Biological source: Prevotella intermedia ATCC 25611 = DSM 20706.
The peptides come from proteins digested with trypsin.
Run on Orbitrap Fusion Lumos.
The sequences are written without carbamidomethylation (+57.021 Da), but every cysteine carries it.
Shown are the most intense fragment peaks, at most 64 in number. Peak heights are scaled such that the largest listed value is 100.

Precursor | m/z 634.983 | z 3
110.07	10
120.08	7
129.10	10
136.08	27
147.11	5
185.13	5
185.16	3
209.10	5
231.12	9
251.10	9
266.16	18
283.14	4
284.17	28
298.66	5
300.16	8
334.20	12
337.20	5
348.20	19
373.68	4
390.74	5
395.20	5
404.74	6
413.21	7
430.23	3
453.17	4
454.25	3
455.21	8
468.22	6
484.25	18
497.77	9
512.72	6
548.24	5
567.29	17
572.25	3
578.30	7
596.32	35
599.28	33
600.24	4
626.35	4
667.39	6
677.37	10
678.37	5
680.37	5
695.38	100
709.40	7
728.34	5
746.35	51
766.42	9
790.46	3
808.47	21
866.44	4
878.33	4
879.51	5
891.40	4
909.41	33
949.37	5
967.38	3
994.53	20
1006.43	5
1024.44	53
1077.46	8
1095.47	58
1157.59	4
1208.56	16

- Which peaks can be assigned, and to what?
  147.11 is y1 +K, 284.17 is y2 +H, 413.21 is y3 +E, 484.25 is y4 +A, 599.28 is y5 +D, 746.35 is y6 +F, 373.68 is y6²⁺, 909.41 is y7 +Y, 455.21 is y7²⁺, 1024.44 is y8 +D, 512.72 is y8²⁺, 1095.47 is y9 +A, 548.24 is y9²⁺, 1208.56 is y10 +I, 266.16 is b2 +KH, 337.20 is b3 +A, 596.32 is b6 +STA, 298.66 is b6²⁺, 695.38 is b7 +V, 348.20 is b7²⁺, 808.47 is b8 +I, 404.74 is b8²⁺, 879.51 is b9 +A, 994.53 is b10 +D, 497.77 is b10²⁺, 1157.59 is b11 +Y, 129.10 is y1-H2O, 395.20 is y3-H2O, 728.34 is y6-H2O, 891.40 is y7-H2O, 1006.43 is y8-H2O, 1077.46 is y9-H2O, 578.30 is b6-H2O, 677.37 is b7-H2O, 790.46 is b8-H2O, 667.39 is a7, 185.13 is int(IA), 209.10 is int(HA), 300.16 is int(IAD), 453.17 is int(DAEH), 110.07 is Imm-H, 120.08 is Imm-F, 136.08 is Imm-Y

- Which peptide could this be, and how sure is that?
  KHASTAVIADYFDAEHK, 99%

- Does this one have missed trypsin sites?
  1, C-terminal to K1.

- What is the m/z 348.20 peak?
  The peak at m/z 348.20 comes from b7²⁺, that is, the first 7 residues (KHASTAV), charge 2+.

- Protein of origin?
  Phosphoglycerate kinase (pgk, A0A2D3L615), residues 169 to 185.

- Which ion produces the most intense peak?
  That's b7 at m/z 695.38, in other words the first 7 residues (KHASTAV), charge 1+.